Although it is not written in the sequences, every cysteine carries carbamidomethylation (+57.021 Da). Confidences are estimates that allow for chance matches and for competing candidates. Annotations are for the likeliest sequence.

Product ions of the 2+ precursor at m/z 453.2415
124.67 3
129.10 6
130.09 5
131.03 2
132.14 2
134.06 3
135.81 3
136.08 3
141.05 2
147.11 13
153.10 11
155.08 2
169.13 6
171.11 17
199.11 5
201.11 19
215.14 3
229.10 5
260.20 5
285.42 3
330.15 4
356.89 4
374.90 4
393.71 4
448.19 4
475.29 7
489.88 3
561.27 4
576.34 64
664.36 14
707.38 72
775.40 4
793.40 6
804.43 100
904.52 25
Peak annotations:
804.43	y7
707.38	y6
576.34	y5
201.11	internal PM-CO
171.11	a2
147.11	y1
475.29	y4
129.10	y1-H2O
199.11	b2
260.20	y2
130.09	y1-NH3
229.10	internal PM
393.71	y7-H2O++
330.15	b3
Rank 1: TPMTSQIK
Confidence: near certain
Chemical formula: C38H68N10O13S
Mass error: -0.4 ppm
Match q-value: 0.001
Precursor neutral mass: 904.468 Da
Order not fixed by the main ion series: S5-Q6

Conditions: The study covers Spodoptera frugiperda and Trichoplusia ni. The sample: strain: High Five; material: cells; extract: tryptic peptides, high pH reversed-phase prefractionated; method: MaxQuant Andromeda peak list, HCD FTMS. Proteins were subjected to digestion with trypsin. These are deconvoluted peaks, so an ion of higher charge, the precursor included, can appear at its 1+ m/z.